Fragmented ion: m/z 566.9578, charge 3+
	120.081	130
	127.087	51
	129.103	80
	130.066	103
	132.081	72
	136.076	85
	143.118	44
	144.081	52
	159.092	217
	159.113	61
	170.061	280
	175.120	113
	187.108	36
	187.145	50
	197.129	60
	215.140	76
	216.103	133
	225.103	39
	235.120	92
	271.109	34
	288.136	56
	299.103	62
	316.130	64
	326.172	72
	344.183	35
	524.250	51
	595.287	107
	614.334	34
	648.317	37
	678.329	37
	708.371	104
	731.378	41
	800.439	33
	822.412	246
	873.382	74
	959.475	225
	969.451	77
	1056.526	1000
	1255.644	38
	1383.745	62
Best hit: WELTIPHNLAYGER, probability 99%
PTMs: none; Formula: C78H115N21O22; Monoisotopic mass: 1697.8526 Da; Precursor error: -0.6 ppm; Intensity explained: 64%; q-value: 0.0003
Labelled peaks: 136.076 -> imm Y | 159.092 -> imm W | 175.120 -> y(1) | 187.145 -> int. LT-CO | 197.129 -> int. LT-H2O | 215.140 -> int. LT | 235.120 -> int. PH | 288.136 -> a(2) | 316.130 -> b(2) | 326.172 -> int. ELT-H2O | 344.183 -> int. ELT | 524.250 -> y(4) | 595.287 -> y(5) | 708.371 -> y(6) | 822.412 -> y(7) | 959.475 -> y(8) | 1056.526 -> y(9) | 1383.745 -> y(12)

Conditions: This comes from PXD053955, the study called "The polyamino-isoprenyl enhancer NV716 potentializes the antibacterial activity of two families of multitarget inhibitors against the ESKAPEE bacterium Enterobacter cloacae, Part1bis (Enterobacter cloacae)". Taxon: Enterobacter cloacae. Experimental condition: strain: ATCC 23355; material: cell lysate; extract: streptavidin enrichment of click-labelled proteins. Cleavage enzyme: trypsin. Which instrument? Q Exactive Plus. Peaks come from MaxQuant's processed lists, in which most multiply charged fragments are given as 1+.